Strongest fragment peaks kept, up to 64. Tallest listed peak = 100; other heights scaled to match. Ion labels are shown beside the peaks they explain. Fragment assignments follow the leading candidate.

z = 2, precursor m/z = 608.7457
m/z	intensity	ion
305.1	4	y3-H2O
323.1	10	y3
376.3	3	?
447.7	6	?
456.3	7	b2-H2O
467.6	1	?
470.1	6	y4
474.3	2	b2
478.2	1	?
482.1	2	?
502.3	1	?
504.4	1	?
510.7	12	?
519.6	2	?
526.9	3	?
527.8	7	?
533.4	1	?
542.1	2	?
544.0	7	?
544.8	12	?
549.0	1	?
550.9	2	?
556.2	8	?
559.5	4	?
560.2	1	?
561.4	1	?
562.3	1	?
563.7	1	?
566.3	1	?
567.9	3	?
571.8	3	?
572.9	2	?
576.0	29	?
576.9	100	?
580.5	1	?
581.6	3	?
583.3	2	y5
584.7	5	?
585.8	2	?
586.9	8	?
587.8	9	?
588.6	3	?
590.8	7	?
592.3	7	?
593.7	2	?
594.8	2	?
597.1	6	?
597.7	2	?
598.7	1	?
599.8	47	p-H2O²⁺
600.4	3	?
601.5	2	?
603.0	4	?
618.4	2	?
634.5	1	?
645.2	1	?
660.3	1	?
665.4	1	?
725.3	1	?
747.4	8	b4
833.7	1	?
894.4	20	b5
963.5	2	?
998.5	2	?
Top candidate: [+229.1629]-DEC[+57.0215]LM[+15.9949]C[+57.0215]GS
Probability correct: 95%
Modifications: a TMT 6/10/11-plex tag on the N-terminus, carbamidomethylation on C3, oxidation on M5 and carbamidomethylation on C6
Elemental formula: C43[13C]4H78N11[15N]O19S3
Precursor error: -0.4 ppm
Share of listed intensity explained: 26%
Cleavages seen: 4 of 7
From protein: Ribonucleoside-diphosphate reductase large subunit (RRM1, P23921)
Protein positions: 785-792
Order not fixed by the main ion series: D1-E2, C6-S8

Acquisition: Origin (species): Homo sapiens. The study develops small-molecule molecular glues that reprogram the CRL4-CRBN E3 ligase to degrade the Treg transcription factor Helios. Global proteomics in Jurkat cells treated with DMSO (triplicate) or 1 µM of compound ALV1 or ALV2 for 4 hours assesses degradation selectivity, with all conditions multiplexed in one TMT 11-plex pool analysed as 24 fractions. Sample details: run type: fraction series; strain: Jurkat; material: cells; health: T-cell acute lymphoblastic leukemia cell line; time: 4 hours; tmt channels: vehicle (DMSO) x3, ALV1 1 µM, ALV2 1 µM; fraction: 11. For digestion, trypsin was used. The mass spectrometer used was Orbitrap Fusion Lumos, with CID as the fragmentation method. Fragments were measured at unit resolution, so match them within 0.5 m/z.